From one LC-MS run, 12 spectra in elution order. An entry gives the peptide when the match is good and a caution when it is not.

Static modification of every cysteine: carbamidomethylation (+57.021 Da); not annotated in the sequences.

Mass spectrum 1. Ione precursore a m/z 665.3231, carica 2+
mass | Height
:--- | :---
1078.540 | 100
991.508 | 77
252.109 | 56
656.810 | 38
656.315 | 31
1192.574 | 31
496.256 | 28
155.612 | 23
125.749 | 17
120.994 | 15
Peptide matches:
* HNSPSGHLTHSR, probability 0.90
Assignments: b2 252.109, y9 2+ 496.256, parent-H2O 2+ 656.315, parent-NH3 2+ 656.810, y9 991.508, y10 1078.540, y11 1192.574

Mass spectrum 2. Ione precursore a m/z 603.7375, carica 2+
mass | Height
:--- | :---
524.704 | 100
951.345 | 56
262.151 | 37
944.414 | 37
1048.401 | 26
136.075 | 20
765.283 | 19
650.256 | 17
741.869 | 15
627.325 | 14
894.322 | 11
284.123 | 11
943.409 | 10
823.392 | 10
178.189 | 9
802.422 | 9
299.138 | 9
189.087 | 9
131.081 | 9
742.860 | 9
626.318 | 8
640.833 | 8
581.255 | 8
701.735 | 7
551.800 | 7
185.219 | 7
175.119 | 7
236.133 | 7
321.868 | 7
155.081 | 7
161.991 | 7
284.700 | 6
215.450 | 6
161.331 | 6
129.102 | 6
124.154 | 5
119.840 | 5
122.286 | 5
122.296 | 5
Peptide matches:
* SAPGEDEECGR, probability 0.99
Assignments: a2 131.081, PG internal 155.081, y1 175.119, PGE internal 284.123, y9 2+ 524.704, y5 650.256, y6 765.283, y7 894.322, y8 951.345, y9 1048.401

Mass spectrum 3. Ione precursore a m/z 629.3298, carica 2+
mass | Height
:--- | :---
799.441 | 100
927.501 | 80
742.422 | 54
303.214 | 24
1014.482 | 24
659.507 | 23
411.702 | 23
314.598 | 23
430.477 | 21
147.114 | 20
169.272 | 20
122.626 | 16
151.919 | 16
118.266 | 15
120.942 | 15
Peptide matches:
* ASATGAGPAAAEKR, probability 0.90
Assignments: y2 303.214, y7 742.422, y8 799.441, y10 927.501

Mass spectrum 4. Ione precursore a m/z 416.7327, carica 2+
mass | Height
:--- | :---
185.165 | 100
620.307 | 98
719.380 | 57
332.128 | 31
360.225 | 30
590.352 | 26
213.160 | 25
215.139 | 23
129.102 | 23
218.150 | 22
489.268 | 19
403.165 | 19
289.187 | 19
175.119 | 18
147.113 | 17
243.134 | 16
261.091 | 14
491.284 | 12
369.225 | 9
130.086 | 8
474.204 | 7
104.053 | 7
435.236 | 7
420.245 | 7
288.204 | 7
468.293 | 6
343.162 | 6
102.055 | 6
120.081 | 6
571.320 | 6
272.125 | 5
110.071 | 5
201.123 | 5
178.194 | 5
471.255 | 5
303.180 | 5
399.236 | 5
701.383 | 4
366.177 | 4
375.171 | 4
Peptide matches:
* IVMEAAAK, probability 0.99
Assignments: E immonium 102.055, M immonium 104.053, y1-H2O 129.102, y1-NH3 130.086, y1 147.113, a2 185.165, y2-NH3 201.123, b2 213.160, y2 218.150, ME internal 261.091, EAA internal 272.125, y3 289.187, MEA internal 332.128, EAAA internal 343.162, y4 360.225, MEAA internal 403.165, y5-H2O 471.255, y5 489.268, y6 620.307, y7 719.380

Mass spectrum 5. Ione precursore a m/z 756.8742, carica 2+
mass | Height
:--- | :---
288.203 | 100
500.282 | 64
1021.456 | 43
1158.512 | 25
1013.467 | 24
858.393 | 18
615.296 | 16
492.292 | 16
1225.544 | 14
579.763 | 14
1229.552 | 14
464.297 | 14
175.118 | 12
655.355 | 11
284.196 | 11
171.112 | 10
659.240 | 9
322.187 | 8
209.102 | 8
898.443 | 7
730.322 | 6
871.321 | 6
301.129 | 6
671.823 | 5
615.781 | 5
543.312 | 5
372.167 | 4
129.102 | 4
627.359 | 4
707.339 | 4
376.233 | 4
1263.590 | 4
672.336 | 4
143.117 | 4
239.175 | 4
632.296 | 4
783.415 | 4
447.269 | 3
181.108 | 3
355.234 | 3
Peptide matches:
* VAIAHYQDDPDLR, probability 0.99
Assignments: a2 143.117, b2 171.112, y1 175.118, AH-CO internal 181.108, AH internal 209.102, b3 284.196, y2 288.203, HY internal 301.129, IAH internal 322.187, b4 355.234, AHY internal 372.167, a5 464.297, b5 492.292, y4 500.282, y9 2+ 579.763, a6 627.359, b6 655.355, y11 2+ 671.823, y12 2+ 707.339, b7 783.415, y7 858.393, b8 898.443, b9 1013.467, y8 1021.456, y9 1158.512, b11 1225.544, y10 1229.552

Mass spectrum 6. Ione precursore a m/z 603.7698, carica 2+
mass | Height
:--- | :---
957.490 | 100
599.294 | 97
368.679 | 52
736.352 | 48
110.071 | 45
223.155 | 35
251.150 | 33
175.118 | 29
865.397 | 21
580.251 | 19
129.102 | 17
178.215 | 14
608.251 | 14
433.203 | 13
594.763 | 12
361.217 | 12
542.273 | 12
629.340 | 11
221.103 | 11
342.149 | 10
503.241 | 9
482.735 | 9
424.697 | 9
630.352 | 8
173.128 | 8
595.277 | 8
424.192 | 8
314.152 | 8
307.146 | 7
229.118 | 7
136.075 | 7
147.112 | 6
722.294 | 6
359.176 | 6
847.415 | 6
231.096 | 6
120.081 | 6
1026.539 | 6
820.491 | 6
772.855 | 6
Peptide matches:
* [Gln->pyro-Glu]-QMVEHGGFYR, probability 0.99
Assignments: H immonium 110.071, F immonium 120.081, Y immonium 136.075, y1 175.118, VE internal 229.118, a3 314.152, b3 342.149, y6 2+ 368.679, y7-H2O 2+ 424.192, y7-H2O 2+ 13C 424.697, y7 2+ 433.203, y8 2+ 482.735, y4 542.273, a5 580.251, parent-H2O 2+ 594.763, y5 599.294, b5 608.251, b7 722.294, y6 736.352, y7 865.397

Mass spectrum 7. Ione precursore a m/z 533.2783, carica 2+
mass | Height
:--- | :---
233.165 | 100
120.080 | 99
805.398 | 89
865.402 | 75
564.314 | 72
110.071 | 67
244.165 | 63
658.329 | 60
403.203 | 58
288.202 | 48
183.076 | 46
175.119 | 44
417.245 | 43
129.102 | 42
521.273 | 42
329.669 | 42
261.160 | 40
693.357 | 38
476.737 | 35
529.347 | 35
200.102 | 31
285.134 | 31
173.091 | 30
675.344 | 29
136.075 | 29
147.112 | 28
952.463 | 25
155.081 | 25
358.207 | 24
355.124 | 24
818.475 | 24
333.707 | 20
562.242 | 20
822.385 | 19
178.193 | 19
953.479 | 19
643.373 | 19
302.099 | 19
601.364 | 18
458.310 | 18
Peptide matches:
* LFFHYNPK, probability 0.99
Assignments: H immonium 110.071, F immonium 120.080, y1-H2O 129.102, Y immonium 136.075, y1 147.112, a2 233.165, y2 244.165, b2 261.160, FH internal 285.134, y5 2+ 329.669, y3 358.207, y6 2+ 403.203, y7 2+ 476.737, y4 521.273, FHYN internal 562.242, y5 658.329, y6 805.398, b6 822.385, y7 952.463

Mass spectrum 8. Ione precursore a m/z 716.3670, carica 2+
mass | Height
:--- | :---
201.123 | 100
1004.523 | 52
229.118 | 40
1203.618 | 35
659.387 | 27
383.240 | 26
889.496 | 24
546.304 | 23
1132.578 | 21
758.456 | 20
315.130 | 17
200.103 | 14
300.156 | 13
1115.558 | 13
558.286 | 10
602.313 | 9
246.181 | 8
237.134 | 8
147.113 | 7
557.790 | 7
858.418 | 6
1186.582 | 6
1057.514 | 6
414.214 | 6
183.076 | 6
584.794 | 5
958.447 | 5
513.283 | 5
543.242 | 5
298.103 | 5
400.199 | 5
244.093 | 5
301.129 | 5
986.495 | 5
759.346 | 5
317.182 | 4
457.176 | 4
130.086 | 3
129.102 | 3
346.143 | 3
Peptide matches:
* DIAQDMVLYHVK, probability 0.99
Assignments: y1-H2O 129.102, y1-NH3 130.086, y1 147.113, AQ internal 200.103, a2 201.123, b2 229.118, HV internal 237.134, QD internal 244.093, y2 246.181, b3 300.156, YH internal 301.129, AQD internal 315.130, DMV internal 346.143, y3 383.240, YHV internal 400.199, LYH internal 414.214, VLYH internal 513.283, b5 543.242, y4 546.304, y9-H2O 2+ 557.790, y9-NH3 2+ 558.286, y10 2+ 602.313, y5 659.387, y6 758.456, y7 889.496, y8 1004.523, y9-NH3 1115.558, y9 1132.578, y10-NH3 1186.582, y10 1203.618

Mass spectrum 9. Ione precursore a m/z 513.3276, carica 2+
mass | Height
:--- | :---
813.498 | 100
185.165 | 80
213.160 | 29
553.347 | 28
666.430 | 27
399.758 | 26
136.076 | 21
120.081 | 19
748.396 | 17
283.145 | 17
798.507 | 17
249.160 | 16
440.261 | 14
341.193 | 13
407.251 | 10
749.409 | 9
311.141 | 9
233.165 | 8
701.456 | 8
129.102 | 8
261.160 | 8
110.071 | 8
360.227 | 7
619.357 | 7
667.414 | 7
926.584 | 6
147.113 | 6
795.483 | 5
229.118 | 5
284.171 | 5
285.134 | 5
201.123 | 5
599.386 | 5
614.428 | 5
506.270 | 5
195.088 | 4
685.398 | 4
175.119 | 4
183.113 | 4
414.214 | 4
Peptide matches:
* VIFLLVGHK, probability 0.90
* IVFLLVGHK, probability 0.10
More than one sequence is compatible with the scan.
Assignments under the best match: H immonium 110.071, F immonium 120.081, y1-H2O 129.102, y1 147.113, a2 185.165, GH internal 195.088, b2 213.160, IF-CO internal 233.165, IF internal 261.160, y2 284.171, y3 341.193, b3 360.227, y7 2+ 407.251, y4 440.261, y5 553.347, y6 666.430, y7 813.498, y8 926.584

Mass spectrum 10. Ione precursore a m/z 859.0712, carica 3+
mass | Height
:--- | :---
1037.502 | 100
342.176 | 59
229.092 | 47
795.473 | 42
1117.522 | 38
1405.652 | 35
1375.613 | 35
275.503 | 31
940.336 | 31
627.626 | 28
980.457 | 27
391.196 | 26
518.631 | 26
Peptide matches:
* NNLCPSGSNIISNLFKEDCHQK, probability 0.60
Assignments: b2 229.092, b3 342.176, y17-NH3 2+ 980.457, y18 2+ 1037.502, y19 2+ 1117.522, y11 1405.652

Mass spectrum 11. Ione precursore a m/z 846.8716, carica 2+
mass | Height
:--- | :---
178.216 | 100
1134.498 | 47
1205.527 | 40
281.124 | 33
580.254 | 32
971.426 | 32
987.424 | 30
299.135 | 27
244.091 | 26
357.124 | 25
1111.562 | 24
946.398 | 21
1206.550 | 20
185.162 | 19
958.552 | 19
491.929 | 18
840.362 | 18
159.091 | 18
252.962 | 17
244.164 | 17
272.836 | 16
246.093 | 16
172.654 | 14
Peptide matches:
* EGGMLAYYEVCSWK, probability 0.90
Assignments: W immonium 159.091, b3 244.091, b4-H2O 357.124, y4 580.254, y7 971.426, y8 1134.498, y9 1205.527

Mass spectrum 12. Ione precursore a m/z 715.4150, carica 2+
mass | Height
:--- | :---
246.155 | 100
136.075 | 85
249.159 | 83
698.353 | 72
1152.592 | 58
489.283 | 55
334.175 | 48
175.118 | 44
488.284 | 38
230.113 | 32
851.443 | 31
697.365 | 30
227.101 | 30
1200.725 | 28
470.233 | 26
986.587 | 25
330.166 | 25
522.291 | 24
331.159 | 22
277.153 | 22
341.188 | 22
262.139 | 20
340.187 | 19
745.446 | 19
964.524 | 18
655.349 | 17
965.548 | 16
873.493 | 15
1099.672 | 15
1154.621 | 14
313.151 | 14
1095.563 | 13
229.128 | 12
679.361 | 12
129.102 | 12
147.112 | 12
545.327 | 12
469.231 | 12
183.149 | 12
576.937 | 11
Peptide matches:
* TQTLLQSLGELVK, probability 0.99
Assignments: y1-H2O 129.102, y1 147.112, b2 230.113, b3-H2O 313.151, b3 331.159, y5 545.327, y7 745.446, y8 873.493, y9 986.587, y10 1099.672, y11 1200.725

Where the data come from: Sample: Homo sapiens. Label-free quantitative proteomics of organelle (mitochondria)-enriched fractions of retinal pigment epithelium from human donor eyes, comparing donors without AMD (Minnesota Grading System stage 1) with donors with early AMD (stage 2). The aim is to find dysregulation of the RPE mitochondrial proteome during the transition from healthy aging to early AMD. Enzyme used for proteolysis: trypsin. MS used: Orbitrap Fusion Lumos.